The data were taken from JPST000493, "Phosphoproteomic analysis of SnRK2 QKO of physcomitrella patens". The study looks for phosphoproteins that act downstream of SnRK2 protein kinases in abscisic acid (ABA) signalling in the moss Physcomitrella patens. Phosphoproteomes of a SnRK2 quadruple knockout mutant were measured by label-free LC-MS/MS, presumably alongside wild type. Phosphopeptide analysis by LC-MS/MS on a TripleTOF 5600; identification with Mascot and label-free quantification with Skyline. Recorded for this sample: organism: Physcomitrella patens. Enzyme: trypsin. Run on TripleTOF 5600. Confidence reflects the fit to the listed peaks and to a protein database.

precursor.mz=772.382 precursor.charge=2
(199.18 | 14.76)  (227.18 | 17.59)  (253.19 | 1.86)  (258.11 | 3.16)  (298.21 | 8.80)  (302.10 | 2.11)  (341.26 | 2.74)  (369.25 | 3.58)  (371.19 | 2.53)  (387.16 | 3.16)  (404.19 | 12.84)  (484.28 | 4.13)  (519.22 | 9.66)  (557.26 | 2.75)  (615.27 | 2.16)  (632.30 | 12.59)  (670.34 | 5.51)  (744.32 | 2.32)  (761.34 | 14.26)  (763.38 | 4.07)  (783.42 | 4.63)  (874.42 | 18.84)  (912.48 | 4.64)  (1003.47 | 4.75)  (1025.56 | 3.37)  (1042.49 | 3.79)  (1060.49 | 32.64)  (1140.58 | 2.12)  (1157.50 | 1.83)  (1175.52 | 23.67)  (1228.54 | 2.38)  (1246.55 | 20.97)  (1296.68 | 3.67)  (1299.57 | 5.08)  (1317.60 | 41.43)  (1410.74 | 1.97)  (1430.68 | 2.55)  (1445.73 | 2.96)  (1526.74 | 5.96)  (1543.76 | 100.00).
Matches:
  LLAADGELELDRND - 99%
Modifications: none; Calculated monoisotopic mass: 1542.7526 Da; Explained intensity: 97%; Backbone bonds with an ion: 13 of 13; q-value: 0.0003; Observed mass: 1542.749 Da
Ions assigned: 404.19 [y3] | 519.22 [y4] | 632.30 [y5] | 761.34 [y6] | 874.42 [y7] | 1003.47 [y8] | 1060.49 [y9] | 1175.52 [y10] | 1246.55 [y11] | 1317.60 [y12] | 1430.68 [y13] | 227.18 [b2] | 298.21 [b3] | 369.25 [b4] | 484.28 [b5] | 670.34 [b7] | 783.42 [b8] | 912.48 [b9] | 1025.56 [b10] | 1140.58 [b11] | 1296.68 [b12] | 1410.74 [b13] | 387.16 [y3-NH3] | 615.27 [y5-NH3] | 744.32 [y6-NH3] | 1042.49 [y9-H2O] | 1157.50 [y10-H2O] | 1228.54 [y11-H2O] | 1299.57 [y12-H2O] | 199.18 [a2] | 341.26 [a4] | 763.38 [p-H2O^2+] | 1543.76 [p] | 258.11 [internal-AAD] | 302.10 [internal-DGE] | 371.19 [internal-LAAD]